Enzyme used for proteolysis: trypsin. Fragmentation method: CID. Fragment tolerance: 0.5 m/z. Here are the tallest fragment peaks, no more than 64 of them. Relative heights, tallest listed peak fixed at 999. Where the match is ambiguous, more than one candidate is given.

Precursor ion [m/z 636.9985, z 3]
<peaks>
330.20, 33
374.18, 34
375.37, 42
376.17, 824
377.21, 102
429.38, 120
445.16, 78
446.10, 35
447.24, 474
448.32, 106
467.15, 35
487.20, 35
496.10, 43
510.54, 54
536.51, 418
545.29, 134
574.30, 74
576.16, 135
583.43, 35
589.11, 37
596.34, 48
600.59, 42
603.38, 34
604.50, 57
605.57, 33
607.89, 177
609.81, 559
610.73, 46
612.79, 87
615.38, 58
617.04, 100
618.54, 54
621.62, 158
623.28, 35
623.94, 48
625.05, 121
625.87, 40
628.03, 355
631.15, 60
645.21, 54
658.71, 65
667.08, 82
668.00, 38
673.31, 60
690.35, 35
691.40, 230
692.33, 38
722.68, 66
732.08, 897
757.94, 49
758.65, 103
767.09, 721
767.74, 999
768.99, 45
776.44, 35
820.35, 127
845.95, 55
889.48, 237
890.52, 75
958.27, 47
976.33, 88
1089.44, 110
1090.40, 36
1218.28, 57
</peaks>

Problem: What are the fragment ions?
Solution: 376.17 (y1 +K(+229.16)); 447.24 (y2 +A); 576.16 (y3 +E); 691.40 (y4 +D); 820.35 (y5 +E); 467.15 (y6(2+) +L); 487.20 (b2 +(+229.16)-QE); 889.48 (b6); 445.16 (b6(2+)); 976.33 (b7 +S); 1089.44 (b8 +L); 545.29 (b8(2+)); 609.81 (b9(2+) +E); 667.08 (b10(2+) +D); 732.08 (b11(2+) +E); 767.74 (b12(2+) +A); 673.31 (y4-H2O); 536.51 (b8-H2O(2+)); 330.20 (a1); 574.30 (a3); 377.21 (y1 M+1); 448.32 (y2 M+1); 692.33 (y4 M+1); 890.52 (b6 M+1); 1090.40 (b8 M+1)

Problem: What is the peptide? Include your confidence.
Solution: (+229.16)-QEDSSLSLEDEAK(+229.16)
Estimated confidence: 99%

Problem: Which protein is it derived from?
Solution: Upstream-binding protein 1 (Ubp1, Q811S7, Mus musculus), residues 48 to 60.

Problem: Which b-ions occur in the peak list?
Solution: b2, b6, b7, b8, b9, b10, b11 and b12.